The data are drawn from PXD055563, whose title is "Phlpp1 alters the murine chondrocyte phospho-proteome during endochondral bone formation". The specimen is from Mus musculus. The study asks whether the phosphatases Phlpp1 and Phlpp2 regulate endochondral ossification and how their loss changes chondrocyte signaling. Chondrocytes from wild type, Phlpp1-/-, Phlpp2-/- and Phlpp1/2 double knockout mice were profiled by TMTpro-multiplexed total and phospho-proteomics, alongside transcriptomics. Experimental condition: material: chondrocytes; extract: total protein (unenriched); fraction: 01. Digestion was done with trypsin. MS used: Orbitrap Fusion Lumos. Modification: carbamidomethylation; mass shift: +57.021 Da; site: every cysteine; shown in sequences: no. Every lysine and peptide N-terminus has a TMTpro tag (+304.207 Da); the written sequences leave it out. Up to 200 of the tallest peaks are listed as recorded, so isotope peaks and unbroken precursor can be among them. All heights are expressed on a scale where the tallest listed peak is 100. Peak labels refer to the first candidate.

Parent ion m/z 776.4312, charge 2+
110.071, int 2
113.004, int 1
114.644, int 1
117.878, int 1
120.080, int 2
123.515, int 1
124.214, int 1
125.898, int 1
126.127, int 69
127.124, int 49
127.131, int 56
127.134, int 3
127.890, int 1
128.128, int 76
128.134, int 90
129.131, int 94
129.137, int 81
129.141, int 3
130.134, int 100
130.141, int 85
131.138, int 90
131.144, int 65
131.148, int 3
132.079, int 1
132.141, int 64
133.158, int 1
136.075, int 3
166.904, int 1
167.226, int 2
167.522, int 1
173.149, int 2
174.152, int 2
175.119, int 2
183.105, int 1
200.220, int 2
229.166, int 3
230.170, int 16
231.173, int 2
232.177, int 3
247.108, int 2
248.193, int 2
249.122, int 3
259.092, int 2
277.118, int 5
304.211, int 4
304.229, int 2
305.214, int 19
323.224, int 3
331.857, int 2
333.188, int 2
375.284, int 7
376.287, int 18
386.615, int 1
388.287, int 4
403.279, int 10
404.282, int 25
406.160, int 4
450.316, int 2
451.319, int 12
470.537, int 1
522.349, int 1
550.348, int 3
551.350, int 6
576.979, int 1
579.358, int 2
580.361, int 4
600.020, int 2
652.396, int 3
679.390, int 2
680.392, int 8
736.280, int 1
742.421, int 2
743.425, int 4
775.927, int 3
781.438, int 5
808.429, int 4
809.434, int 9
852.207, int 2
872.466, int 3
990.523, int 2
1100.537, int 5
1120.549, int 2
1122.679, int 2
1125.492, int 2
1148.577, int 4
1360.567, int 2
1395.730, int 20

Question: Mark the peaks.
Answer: 120.080 is immonium F, 126.127 is reporter ion, 127.124 is reporter ion, 127.131 is reporter ion, 127.134 is reporter ion, 128.128 is reporter ion, 128.134 is reporter ion, 129.131 is reporter ion, 129.137 is reporter ion, 129.141 is reporter ion, 130.134 is reporter ion, 130.141 is reporter ion, 131.138 is reporter ion, 131.144 is reporter ion, 131.148 is reporter ion, 132.141 is reporter ion, 136.075 is immonium Y, 305.214 is intact tag, 376.287 is a1, 404.282 is b1, 406.160 is FEE internal, 451.319 is y1, 551.350 is b2, 580.361 is y2, 652.396 is a3, 680.392 is b3, 743.425 is y3, 781.438 is a4, 809.434 is b4, 872.466 is y4, 1148.577 is y6

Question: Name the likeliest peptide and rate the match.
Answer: VFEEYEK
Estimated probability: 0.99
Also possible: n/a

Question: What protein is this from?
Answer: Annexin A8 (Anxa8, O35640), residues 216 to 222.